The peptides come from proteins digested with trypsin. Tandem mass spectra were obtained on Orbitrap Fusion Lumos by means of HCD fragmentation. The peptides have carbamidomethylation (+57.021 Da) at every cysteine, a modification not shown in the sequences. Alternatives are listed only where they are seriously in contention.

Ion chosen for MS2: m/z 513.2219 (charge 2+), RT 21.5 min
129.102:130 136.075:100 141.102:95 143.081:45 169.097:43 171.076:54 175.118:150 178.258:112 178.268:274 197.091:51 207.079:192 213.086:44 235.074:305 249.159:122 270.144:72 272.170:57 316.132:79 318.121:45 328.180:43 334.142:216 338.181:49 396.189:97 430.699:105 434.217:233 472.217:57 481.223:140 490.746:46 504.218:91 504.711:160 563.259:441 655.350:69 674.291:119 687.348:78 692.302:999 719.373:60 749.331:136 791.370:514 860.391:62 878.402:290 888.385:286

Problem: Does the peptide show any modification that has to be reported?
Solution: Yes, this peptide carries oxidation on M1.

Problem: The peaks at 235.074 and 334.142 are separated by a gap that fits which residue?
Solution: The gap is 99.068, which matches valine (V), residue mass 99.068.

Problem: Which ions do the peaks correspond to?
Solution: 175.118 -> y1 | 434.217 -> y3 | 563.259 -> y4 | 692.302 -> y5 | 791.370 -> y6 | 396.189 -> y6^2+ | 878.402 -> y7 | 235.074 -> b2 | 334.142 -> b3 | 318.121 -> y2-NH3 | 674.291 -> y5-H2O | 860.391 -> y7-H2O | 430.699 -> y7-H2O^2+ | 171.076 -> b2-CH4SO | 270.144 -> b3-CH4SO | 316.132 -> b3-H2O | 207.079 -> a2 | 481.223 -> precursor-CH4SO^2+ | 504.218 -> precursor-H2O^2+ | 504.711 -> precursor-NH3^2+

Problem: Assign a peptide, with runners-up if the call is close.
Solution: M(ox)SVEEVCR
Estimated probability: 0.99